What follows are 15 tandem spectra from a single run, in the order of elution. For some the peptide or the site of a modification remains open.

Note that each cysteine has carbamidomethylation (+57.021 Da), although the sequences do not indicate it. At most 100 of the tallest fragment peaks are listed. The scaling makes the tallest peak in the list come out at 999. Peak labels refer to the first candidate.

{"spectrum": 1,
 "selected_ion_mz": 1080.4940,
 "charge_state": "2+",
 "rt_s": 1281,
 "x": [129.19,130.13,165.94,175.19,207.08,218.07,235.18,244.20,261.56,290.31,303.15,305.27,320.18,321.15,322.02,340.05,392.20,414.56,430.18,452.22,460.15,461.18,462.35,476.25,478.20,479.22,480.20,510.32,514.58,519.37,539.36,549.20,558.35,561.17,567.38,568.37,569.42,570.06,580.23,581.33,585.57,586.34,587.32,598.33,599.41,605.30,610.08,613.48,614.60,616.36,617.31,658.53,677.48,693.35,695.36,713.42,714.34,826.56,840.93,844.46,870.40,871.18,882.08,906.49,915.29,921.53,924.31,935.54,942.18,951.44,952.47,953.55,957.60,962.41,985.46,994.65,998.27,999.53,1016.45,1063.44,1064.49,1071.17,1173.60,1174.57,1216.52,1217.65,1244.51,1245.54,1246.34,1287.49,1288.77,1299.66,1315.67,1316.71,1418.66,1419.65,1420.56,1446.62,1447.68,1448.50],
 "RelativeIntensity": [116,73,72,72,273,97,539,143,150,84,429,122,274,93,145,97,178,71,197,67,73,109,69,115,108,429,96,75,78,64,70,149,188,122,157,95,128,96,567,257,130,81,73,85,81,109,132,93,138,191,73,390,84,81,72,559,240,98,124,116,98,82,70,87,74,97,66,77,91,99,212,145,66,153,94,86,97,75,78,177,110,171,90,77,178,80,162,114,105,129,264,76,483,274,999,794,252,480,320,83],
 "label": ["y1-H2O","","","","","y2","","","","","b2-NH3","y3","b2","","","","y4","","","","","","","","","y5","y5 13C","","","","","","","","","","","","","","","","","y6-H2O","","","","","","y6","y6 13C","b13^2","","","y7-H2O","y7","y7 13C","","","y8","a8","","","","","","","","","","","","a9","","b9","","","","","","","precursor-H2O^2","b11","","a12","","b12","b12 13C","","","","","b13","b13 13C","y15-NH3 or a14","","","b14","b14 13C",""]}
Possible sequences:
1. YRPGYSSSSTSAAMPHSSSAK isolated at M+1 | 99%
Chemical formula: C90H139N27O33S; Bond coverage: 11 of 20; Protein match: Palmitoyltransferase ZDHHC5 (ZDHHC5, Q9C0B5)

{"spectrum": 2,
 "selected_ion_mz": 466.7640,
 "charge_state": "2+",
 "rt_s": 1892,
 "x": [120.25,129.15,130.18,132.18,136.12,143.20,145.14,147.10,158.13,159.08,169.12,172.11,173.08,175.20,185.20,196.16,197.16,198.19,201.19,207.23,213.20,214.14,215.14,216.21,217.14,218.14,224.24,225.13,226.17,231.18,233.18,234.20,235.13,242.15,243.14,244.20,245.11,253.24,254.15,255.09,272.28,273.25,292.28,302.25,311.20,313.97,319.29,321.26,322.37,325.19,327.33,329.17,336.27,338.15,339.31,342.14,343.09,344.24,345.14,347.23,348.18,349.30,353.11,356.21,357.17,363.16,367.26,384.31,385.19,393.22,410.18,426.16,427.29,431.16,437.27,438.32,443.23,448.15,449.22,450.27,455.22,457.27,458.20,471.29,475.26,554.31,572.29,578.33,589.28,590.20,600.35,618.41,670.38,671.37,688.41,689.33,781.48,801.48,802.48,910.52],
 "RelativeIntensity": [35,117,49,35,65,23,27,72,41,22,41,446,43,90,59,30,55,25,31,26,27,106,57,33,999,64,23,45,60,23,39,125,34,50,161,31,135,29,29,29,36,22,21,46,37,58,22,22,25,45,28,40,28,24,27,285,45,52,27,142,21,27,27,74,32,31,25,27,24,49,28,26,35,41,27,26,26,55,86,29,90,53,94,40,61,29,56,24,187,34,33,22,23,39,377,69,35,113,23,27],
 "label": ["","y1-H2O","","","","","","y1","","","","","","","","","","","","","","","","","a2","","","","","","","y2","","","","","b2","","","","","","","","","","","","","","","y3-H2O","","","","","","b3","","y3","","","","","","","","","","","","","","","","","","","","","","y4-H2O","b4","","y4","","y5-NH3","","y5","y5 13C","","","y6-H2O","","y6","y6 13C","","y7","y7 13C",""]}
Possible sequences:
1. MIVNQLSK | 99%
Chemical formula: C40H73N11O12S; Bond coverage: 7 of 7; Protein match: Junction plakoglobin (JUP, P14923)

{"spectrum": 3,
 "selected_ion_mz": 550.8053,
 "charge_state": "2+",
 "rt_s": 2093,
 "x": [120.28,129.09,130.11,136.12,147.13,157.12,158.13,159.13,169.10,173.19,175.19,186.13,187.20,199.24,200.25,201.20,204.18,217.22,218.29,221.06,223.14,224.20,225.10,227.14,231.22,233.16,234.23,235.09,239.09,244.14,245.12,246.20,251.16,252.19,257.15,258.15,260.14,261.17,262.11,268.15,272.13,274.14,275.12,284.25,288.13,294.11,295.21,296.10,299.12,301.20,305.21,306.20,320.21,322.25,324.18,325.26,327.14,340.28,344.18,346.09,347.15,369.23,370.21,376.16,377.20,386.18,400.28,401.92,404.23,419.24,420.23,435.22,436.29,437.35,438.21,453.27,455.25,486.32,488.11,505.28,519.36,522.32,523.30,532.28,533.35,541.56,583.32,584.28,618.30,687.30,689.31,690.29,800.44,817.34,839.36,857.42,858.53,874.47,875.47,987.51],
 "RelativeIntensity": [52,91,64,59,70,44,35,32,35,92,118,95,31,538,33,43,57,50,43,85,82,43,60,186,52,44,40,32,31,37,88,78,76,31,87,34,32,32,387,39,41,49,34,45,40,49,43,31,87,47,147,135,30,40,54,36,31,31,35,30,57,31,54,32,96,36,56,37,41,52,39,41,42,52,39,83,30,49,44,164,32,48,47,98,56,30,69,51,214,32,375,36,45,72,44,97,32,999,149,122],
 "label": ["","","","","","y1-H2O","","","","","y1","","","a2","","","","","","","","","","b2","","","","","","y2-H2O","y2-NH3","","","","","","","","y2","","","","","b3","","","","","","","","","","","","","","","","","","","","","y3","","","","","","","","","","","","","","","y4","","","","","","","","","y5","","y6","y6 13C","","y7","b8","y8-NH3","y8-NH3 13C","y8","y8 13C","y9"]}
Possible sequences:
1. LLGQALQDSR | 99%
Chemical formula: C46H81N15O16; Bond coverage: 9 of 9; Protein match: Thioredoxin reductase 1, cytoplasmic (TXNRD1, Q16881)

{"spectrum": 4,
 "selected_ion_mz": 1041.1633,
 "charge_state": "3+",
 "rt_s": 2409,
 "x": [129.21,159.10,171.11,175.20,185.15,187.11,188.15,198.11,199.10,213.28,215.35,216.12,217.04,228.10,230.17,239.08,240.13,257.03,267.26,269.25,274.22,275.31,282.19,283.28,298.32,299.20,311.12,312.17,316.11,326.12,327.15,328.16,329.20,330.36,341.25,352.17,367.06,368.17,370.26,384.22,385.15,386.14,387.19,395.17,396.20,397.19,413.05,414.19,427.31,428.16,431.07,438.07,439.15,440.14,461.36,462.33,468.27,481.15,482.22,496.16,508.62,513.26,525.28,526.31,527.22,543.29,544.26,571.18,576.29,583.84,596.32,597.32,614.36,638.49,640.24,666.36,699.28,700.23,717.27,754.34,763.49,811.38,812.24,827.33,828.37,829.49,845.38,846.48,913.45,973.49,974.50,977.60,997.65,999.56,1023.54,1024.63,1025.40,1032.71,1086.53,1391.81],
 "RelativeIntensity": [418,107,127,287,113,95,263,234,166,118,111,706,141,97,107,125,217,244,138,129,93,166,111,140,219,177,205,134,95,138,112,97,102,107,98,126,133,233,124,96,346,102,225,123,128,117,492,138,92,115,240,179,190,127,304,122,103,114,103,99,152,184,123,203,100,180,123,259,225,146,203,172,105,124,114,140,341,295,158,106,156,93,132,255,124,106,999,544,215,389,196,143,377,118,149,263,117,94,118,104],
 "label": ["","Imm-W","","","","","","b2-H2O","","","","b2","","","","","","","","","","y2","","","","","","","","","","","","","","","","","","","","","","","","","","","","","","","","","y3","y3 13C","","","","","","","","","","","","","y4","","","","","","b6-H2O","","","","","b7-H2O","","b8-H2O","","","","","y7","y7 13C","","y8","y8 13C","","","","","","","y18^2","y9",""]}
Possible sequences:
1. NTNTINNGTQQ(deam)QAQSMTTTIKPGDDWKK | 25%
2. NTNTINNGTQQQAQ(deam)SMTTTIKPGDDWKK | 25%
3. NTNTINNGTQQQ(deam)AQSMTTTIKPGDDWKK | 20%
4. NTNTINNGTQ(deam)QQAQSMTTTIKPGDDWKK | 5%
5. another sequence or form | 25%
Same sequence; the site is what is uncertain.

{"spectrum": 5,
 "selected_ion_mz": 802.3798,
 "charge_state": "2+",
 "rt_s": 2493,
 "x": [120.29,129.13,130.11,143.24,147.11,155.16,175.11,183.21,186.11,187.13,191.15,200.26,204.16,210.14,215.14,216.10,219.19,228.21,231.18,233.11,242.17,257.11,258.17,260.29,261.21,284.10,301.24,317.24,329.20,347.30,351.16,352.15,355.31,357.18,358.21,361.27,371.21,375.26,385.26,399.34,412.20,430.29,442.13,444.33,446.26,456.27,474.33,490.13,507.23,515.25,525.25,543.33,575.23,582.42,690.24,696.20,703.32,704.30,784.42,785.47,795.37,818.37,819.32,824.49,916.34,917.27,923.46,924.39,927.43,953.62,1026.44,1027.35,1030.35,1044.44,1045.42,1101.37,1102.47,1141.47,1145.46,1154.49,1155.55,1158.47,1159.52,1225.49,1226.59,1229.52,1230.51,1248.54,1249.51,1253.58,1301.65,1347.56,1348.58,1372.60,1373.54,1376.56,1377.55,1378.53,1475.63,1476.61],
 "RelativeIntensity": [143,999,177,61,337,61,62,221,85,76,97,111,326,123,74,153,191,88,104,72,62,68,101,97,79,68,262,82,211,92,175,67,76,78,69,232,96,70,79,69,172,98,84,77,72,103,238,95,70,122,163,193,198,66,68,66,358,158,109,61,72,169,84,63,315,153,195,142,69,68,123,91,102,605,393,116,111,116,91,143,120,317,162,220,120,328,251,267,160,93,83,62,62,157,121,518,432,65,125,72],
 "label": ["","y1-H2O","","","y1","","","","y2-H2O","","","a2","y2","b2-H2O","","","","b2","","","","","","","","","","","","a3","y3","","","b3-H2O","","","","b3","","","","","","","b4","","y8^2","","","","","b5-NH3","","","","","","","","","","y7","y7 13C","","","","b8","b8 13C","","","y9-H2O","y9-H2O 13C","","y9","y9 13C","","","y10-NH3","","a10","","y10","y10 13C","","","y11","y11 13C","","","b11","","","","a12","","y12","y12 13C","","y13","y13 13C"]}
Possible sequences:
1. KVFANPEDCVAFGK, carrying a sodium ion in place of a proton (+21.982 Da) at an undetermined site | 90%
Protein match: Microsomal glutathione S-transferase 1 (MGST1, P10620)

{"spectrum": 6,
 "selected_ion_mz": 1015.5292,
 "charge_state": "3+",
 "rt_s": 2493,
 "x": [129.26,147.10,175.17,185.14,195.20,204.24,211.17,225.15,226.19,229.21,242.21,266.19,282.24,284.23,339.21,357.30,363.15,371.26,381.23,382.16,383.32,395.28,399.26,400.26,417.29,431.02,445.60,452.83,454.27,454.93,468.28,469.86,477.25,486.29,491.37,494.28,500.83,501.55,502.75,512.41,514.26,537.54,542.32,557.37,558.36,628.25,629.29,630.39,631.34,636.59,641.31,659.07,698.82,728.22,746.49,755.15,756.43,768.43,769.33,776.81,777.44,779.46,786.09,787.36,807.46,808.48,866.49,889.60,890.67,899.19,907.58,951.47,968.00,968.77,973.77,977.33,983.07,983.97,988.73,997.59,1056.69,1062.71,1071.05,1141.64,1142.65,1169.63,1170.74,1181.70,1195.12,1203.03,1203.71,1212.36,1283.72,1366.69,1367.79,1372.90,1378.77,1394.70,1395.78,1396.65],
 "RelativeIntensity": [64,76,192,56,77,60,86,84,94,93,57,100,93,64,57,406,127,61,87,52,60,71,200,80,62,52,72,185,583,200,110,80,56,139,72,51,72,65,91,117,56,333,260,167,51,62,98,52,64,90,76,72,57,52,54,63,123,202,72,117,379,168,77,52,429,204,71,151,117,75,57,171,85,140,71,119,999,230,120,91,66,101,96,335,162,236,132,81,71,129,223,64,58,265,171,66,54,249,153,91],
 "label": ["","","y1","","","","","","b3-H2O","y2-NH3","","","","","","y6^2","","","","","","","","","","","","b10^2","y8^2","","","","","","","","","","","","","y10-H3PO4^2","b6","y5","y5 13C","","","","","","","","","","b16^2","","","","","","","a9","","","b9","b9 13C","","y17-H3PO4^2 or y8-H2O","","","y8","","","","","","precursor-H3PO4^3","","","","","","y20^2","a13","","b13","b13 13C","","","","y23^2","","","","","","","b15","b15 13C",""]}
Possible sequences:
1. AATAARPPAPPPAPQPPSPTPS(ph)PPRPTLAR | 90%
2. AATAARPPAPPPAPQPPS(ph)PTPSPPRPTLAR | 5%
Same sequence; the site is what is uncertain.
Chemical formula: C133H215N40O40P; Bond coverage: 11 of 29; Protein match: Proline-rich AKT1 substrate 1 (AKT1S1, Q96B36)

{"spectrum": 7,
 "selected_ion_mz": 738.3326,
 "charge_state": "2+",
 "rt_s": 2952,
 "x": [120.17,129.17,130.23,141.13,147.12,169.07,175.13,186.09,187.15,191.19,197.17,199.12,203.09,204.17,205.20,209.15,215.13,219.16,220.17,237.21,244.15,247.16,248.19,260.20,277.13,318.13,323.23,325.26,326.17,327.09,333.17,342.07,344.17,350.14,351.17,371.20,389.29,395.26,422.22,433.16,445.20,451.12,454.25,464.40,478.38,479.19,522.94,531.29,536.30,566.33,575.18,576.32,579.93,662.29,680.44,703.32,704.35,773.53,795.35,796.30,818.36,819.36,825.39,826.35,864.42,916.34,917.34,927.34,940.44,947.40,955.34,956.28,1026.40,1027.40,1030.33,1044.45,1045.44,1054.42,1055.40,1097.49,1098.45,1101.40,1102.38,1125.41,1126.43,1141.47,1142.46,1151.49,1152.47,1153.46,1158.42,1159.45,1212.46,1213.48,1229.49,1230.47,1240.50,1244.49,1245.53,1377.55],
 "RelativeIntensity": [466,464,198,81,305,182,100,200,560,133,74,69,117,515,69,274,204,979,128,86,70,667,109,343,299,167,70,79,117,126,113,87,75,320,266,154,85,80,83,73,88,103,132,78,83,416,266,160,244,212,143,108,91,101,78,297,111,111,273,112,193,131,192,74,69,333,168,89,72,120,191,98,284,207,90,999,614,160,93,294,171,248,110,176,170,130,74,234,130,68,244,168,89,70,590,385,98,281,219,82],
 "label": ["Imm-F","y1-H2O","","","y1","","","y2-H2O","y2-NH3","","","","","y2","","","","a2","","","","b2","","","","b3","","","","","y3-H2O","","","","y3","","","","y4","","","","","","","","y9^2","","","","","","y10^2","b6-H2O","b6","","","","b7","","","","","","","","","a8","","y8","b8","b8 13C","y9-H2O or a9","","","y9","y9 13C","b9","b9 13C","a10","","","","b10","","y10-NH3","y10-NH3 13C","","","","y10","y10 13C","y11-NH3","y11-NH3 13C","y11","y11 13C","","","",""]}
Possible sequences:
1. VFANPEDCVAFGK plus a sodium ion in place of a proton (+21.982 Da), site not determined | 90%
Protein match: Microsomal glutathione S-transferase 1 (MGST1, P10620)

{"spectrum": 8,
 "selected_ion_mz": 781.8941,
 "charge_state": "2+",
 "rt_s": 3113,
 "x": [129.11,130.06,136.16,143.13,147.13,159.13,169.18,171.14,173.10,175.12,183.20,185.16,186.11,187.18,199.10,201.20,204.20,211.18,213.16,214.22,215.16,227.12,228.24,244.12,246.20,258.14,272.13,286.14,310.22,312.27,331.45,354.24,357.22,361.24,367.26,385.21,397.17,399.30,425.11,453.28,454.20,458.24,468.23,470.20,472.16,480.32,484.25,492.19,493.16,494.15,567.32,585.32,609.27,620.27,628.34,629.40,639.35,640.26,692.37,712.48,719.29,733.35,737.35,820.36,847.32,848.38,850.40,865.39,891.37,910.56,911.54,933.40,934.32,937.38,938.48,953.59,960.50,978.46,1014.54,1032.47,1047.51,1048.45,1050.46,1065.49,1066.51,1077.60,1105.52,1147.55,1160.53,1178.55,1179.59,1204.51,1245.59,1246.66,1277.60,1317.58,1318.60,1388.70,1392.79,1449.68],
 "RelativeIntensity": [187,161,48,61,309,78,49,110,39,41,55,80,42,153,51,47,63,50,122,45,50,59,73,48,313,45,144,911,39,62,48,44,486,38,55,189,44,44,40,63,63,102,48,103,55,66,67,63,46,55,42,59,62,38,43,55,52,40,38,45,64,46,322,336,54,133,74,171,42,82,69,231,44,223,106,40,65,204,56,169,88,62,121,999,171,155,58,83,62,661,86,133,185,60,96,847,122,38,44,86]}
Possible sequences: no peptide assigned

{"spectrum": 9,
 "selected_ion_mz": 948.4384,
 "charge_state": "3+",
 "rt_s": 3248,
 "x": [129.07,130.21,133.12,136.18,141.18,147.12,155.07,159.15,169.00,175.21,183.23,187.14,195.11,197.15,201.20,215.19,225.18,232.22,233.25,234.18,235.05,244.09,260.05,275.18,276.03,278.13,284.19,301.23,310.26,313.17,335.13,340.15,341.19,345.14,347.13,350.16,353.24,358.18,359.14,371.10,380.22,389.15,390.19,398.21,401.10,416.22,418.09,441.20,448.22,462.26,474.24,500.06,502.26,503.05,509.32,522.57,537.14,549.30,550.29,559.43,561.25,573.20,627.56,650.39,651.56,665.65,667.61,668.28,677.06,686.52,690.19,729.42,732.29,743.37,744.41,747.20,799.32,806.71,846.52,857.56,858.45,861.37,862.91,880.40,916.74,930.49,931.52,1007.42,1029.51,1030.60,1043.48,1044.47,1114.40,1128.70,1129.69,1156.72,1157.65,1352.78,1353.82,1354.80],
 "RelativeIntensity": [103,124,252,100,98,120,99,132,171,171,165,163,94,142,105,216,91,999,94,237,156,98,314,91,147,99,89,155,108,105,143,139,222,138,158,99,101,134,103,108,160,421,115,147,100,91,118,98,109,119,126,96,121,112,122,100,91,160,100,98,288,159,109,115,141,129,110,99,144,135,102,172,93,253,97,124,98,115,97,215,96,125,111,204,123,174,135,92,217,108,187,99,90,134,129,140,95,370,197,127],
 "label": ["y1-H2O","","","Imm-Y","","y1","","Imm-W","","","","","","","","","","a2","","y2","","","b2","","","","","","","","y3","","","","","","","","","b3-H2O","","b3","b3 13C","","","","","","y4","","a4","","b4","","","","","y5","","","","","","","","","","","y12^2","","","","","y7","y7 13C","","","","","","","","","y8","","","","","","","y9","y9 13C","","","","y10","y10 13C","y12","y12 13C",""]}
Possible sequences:
1. CVELDCWEGPGGEPVIYHGHTLTSK isolated at M+2 | 99%
Chemical formula: C124H185N33O40S2; Bond coverage: 13 of 24; Protein match: 1-phosphatidylinositol 4,5-bisphosphate phosphodiesterase delta-3 (PLCD3, Q8N3E9)

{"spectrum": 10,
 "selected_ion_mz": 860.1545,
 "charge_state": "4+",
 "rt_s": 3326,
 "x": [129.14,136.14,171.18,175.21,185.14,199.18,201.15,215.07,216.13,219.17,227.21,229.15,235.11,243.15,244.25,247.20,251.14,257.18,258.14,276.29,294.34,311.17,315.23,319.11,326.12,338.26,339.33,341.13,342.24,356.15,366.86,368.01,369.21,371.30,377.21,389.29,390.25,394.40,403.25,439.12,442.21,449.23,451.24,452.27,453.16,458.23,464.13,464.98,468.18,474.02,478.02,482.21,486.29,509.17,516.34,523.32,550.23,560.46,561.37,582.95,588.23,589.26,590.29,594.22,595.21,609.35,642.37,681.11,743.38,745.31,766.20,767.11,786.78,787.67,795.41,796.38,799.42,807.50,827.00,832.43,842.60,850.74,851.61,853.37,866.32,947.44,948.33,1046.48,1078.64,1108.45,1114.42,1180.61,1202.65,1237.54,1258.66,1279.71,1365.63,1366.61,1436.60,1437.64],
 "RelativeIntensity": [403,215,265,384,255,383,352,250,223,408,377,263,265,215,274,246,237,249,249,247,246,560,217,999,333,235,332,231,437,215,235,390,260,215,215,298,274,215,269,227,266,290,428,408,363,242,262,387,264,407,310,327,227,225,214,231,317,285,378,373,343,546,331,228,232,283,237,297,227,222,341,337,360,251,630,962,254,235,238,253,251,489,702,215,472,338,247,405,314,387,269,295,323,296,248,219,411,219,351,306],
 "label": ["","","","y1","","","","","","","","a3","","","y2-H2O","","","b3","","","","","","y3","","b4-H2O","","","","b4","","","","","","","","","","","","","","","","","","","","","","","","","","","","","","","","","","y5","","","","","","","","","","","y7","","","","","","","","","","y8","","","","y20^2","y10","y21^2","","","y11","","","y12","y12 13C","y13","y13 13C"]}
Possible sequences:
1. QGAVLHPTCVFAGSPEVLHAQELEASNCDGSR isolated at M+1 | 90%
Chemical formula: C144H226N44O50S2; Bond coverage: 13 of 31; Protein match: Probable ATP-dependent RNA helicase DHX34 (DHX34, Q14147)

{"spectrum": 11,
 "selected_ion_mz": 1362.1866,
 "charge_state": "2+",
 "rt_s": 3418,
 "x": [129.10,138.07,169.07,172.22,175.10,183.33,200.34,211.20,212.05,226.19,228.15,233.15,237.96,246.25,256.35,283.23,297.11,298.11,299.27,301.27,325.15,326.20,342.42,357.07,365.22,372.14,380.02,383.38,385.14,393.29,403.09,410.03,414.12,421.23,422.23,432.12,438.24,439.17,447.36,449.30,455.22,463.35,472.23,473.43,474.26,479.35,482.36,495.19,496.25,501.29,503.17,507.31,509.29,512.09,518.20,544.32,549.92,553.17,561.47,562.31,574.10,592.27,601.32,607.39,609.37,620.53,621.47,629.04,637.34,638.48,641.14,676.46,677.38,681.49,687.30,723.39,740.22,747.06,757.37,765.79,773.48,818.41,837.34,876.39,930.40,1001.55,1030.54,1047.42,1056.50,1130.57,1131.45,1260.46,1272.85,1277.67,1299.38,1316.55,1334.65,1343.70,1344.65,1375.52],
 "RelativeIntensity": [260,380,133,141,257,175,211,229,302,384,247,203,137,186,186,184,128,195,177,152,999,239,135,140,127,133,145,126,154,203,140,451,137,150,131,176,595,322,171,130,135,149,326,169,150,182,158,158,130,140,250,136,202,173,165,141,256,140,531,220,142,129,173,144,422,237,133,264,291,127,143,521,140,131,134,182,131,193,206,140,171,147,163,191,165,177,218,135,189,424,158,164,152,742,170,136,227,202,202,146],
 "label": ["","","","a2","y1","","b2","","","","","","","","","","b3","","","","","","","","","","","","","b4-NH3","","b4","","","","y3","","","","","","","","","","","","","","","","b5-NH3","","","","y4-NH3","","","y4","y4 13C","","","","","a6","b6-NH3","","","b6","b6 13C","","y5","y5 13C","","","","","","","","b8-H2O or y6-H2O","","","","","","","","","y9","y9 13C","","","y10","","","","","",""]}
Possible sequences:
1. KAPLNIPGTPVLEDFPQNDDEKER isolated at M+1 | 90%
Chemical formula: C119H188N32O41; Bond coverage: 10 of 23; Protein match: Condensin complex subunit 2 (NCAPH, Q15003)

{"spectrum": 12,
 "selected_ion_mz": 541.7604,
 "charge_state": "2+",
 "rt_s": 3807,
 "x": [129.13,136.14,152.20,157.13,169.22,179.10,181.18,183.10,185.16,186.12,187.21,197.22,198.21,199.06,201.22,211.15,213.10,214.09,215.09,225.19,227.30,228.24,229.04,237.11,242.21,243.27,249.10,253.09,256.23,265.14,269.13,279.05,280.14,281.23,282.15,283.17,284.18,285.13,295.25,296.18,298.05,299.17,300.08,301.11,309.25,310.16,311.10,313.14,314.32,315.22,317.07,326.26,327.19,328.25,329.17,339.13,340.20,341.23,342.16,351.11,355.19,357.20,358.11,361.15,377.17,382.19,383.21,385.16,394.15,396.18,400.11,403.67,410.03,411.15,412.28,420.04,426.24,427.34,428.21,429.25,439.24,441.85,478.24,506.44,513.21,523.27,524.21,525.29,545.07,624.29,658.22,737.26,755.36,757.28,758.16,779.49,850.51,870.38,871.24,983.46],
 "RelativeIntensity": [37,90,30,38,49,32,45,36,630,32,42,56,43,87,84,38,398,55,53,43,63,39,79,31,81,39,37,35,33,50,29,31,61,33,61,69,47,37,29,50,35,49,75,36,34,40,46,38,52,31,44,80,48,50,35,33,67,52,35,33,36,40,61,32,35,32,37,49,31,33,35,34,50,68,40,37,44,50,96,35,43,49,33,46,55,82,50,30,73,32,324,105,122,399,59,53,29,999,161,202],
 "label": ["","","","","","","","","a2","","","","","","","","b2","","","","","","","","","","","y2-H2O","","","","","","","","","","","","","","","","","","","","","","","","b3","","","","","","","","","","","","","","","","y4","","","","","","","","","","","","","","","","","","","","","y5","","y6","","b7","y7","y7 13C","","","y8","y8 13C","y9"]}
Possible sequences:
1. VLLVLCGGDD with a sodium ion in place of a proton (+21.982 Da) (unlocalised) | 90%
Protein match: Annexin A4 (ANXA4, P09525)

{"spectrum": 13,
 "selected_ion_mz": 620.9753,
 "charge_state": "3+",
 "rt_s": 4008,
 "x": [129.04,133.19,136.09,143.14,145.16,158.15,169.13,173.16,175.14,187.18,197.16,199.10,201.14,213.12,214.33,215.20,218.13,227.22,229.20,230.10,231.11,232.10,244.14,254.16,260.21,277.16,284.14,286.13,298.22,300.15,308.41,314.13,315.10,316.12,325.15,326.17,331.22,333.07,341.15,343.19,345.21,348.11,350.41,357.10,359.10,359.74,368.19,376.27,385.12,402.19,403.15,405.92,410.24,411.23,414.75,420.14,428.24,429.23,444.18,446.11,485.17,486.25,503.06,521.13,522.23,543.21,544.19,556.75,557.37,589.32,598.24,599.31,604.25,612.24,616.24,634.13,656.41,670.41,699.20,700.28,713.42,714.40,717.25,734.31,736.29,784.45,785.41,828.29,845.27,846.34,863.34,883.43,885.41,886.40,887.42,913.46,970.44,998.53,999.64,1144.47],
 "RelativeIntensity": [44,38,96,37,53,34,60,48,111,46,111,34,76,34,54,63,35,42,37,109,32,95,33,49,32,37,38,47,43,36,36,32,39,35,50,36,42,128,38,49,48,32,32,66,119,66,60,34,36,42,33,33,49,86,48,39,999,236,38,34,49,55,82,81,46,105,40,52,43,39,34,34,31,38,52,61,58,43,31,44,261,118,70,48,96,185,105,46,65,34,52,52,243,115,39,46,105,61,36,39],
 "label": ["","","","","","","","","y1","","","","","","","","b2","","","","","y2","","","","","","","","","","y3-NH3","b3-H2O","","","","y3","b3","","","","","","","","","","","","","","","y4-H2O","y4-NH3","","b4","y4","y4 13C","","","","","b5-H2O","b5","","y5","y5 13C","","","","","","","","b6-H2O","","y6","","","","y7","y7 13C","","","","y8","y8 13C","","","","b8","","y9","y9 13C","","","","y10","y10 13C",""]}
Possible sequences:
1. CGDSTLTQITAGLDPVGR | 99%
Chemical formula: C76H129N23O29S; Bond coverage: 14 of 17; Protein match: Guanine nucleotide-binding protein G(I)/G(S)/G(T) subunit beta-2 (GNB2, P62879)

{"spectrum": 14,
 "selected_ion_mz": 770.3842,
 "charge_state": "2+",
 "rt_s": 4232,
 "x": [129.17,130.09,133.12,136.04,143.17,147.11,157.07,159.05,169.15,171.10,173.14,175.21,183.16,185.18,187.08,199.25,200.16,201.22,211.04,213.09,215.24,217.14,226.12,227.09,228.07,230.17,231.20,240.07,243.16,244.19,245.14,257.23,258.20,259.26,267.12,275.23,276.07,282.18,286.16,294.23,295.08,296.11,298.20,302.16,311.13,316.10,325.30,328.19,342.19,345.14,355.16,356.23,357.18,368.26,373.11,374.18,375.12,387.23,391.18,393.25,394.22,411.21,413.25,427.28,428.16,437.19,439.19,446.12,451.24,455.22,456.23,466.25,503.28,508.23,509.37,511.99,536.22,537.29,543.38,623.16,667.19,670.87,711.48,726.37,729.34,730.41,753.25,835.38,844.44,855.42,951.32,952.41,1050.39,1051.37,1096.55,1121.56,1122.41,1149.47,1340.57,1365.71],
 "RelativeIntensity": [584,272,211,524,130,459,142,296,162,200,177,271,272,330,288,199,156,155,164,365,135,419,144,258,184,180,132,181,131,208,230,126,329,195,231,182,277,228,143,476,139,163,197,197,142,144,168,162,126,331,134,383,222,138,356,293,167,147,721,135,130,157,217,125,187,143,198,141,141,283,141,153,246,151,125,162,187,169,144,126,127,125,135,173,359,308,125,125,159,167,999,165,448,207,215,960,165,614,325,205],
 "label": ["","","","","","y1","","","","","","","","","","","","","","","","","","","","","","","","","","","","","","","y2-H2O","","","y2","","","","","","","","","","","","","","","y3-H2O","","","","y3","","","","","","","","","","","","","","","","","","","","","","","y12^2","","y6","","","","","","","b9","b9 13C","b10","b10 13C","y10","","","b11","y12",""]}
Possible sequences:
1. AQDEGLLSDVVPFK, carrying a sodium ion in place of a proton (+21.982 Da) at an undetermined site | 90%
Protein match: Trifunctional enzyme subunit beta, mitochondrial (HADHB, P55084)

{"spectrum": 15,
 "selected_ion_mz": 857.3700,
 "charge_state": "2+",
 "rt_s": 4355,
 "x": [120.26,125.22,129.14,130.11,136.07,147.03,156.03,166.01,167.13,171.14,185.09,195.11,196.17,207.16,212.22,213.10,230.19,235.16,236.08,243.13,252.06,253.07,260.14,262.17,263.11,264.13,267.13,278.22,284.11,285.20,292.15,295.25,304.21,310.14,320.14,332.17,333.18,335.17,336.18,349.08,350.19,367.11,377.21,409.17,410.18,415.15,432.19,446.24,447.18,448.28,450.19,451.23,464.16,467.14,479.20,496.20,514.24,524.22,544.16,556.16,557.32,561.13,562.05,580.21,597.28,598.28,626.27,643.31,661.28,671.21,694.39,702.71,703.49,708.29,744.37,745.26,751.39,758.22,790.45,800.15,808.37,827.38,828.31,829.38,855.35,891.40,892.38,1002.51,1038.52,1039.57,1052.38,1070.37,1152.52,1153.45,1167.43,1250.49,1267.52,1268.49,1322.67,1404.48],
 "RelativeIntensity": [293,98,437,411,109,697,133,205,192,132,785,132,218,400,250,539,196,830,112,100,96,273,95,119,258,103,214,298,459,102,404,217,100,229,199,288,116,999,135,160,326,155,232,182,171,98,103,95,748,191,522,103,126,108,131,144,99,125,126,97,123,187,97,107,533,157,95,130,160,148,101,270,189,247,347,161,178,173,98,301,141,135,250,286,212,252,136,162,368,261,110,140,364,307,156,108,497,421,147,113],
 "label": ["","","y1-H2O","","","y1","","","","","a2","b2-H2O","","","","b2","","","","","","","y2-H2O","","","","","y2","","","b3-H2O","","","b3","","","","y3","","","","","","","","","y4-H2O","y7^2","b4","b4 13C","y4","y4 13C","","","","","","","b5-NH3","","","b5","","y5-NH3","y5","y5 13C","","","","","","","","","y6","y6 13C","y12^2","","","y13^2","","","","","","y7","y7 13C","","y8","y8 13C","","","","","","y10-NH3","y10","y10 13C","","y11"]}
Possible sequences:
1. DPPHNN(deam)FFFFDGMK | 70%
2. DPPHN(deam)NFFFFDGMK | 25%
Same sequence; the site is what is uncertain.
Protein match: SUMO-activating enzyme subunit 1 (SAE1, Q9UBE0)

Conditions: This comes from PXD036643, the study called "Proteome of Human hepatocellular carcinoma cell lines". Source organism: Homo sapiens. Digestion of the proteins employed trypsin. The mass spectrometer used was Q Exactive HF, with HCD as the fragmentation method. Expect fragment mass errors of up to 0.5 m/z.